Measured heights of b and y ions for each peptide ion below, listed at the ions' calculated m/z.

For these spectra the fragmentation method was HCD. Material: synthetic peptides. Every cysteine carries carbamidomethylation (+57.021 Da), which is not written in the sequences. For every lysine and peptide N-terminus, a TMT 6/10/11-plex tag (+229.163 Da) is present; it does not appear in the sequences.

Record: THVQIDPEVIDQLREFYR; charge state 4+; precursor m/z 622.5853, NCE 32
175.119	40	y1
234.642	50	b2(2+)
284.176	50	b3(2+)
331.218	20	b1
348.206	470	b4(2+)
404.748	70	b5(2+)
462.261	340	b6(2+)
468.277	300	b2
485.251	10	y3
506.272	130	y7(2+)
522.275	160	y12(3+)
560.618	10	y13(3+)
563.786	20	y8(2+)
567.345	220	b3
575.309	30	b8(2+)
620.328	50	y9(2+)
624.843	10	b9(2+)
669.862	120	y10(2+)
695.404	70	b4
734.383	80	y11(2+)
782.910	999	y12(2+)
808.488	20	b5
840.423	270	y13(2+)
896.965	200	y14(2+)
923.515	80	b6
960.994	60	y15(2+)
1011.537	20	y7

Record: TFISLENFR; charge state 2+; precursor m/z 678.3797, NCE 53
175.119	869	y1
322.187	170	y2
331.218	929	b1
436.230	200	y3
478.286	999	b2
565.273	50	y4
591.370	460	b3
678.402	420	b4
765.389	40	y6
791.486	40	b5
878.473	30	y7
920.529	20	b6

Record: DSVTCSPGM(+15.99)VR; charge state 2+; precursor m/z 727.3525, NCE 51
175.119	999	y1
274.187	340	y2
288.152	60	y5(2+)
345.197	809	b1
432.229	939	b2
478.244	10	y4
531.298	679	b3
632.345	420	b4
792.376	180	b5
879.408	110	b6
1033.482	30	b8

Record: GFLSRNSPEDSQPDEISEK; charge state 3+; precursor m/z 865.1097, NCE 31
287.192	20	b1
376.276	100	y1
395.742	20	b5(2+)
434.260	20	b2
452.764	30	b6(2+)
496.280	30	b7(2+)
505.318	50	y2
523.782	130	y7(2+)
547.344	20	b3
592.350	210	y3
609.327	90	b9(2+)
666.841	999	b10(2+)
705.434	110	y4
710.357	60	b11(2+)
774.386	390	b12(2+)
801.888	20	y12(2+)
822.913	20	b13(2+)
834.477	220	y5
880.426	360	b14(2+)
944.947	170	b15(2+)
949.504	50	y6
991.552	20	b7
1001.489	100	b16(2+)
1023.992	30	y16(2+)
1045.005	20	b17(2+)
1046.557	360	y7
1080.535	20	y17(2+)
1109.527	70	b18(2+)
1154.069	20	y18(2+)
1174.615	20	y8
1217.648	10	b9
1261.647	380	y9
1332.675	50	b10
1376.674	40	y10
1419.707	20	b11
1547.765	70	b12
1602.770	20	y12

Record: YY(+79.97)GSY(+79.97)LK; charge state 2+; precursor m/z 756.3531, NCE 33
376.276	999	y1
393.234	749	b1
489.360	290	y2
636.263	440	b2
693.285	90	b3
732.389	110	y3
780.317	100	b4
819.422	150	y4
876.443	340	y5
1023.346	100	b5
1119.473	160	y6
1136.430	190	b6

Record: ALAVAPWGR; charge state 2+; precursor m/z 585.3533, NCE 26
175.119	260	y1
232.140	50	y2
301.207	509	b1
414.291	360	b2
485.328	330	b3
515.273	250	y4
584.397	529	b4
655.434	999	b5
685.378	260	y6
756.415	450	y7
869.499	559	y8
938.566	150	b7
995.588	170	b8

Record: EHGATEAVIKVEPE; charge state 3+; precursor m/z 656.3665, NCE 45
148.060	118	y1
245.113	999	y2
248.639	552	b2(2+)
277.150	976	b3(2+)
312.669	623	b4(2+)
359.213	376	b1
363.193	364	b5(2+)
427.714	670	b6(2+)
463.232	458	b7(2+)
496.272	341	b2
512.767	12	b8(2+)
553.293	364	b3
624.330	411	b4
725.378	106	b5
747.938	118	b10(2+)
797.472	24	b11(2+)
830.482	59	y5
854.421	200	b6
861.993	12	b12(2+)
925.458	188	b7
943.566	35	y6
1024.526	94	b8
1137.610	35	b9

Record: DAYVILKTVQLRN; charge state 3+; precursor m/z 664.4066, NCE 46
133.061	70	y1
289.162	100	y2
345.197	899	b1
402.246	80	y3
416.234	739	b2
530.305	60	y4
544.343	30	y7(2+)
579.298	999	b3
600.885	40	y8(2+)
629.373	60	y5
631.400	210	b7(2+)
657.427	20	y9(2+)
678.366	729	b4
681.924	140	b8(2+)
706.961	10	y10(2+)
730.421	80	y6
731.458	80	b9(2+)
791.450	310	b5
795.487	50	b10(2+)
824.011	30	y12(2+)
852.029	30	b11(2+)
904.534	110	b6
1087.678	50	y7
1200.763	40	y8
1313.847	20	y9

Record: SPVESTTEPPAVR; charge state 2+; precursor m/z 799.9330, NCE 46
175.119	430	y1
274.187	50	y2
317.202	400	b1
345.224	30	y3
414.255	20	b2
442.277	90	y4
513.323	160	b3
539.330	999	y5
642.366	200	b4
668.373	20	y6
729.398	80	b5
769.420	30	y7
830.446	50	b6
870.468	20	y8
931.493	30	b7
957.500	50	y9
1060.536	30	b8
1086.543	30	y10
1282.664	30	y12

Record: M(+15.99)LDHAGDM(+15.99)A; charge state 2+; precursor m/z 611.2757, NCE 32
237.090	320	y2
352.117	140	y3
371.691	410	b4(2+)
377.206	80	b1
407.210	190	b5(2+)
409.139	120	y4
435.721	180	b6(2+)
480.176	270	y5
490.290	100	b2
493.234	999	b7(2+)
566.752	430	b8(2+)
605.317	230	b3
617.235	150	y6
732.262	60	y7
742.376	320	b4
813.413	170	b5
985.461	90	b7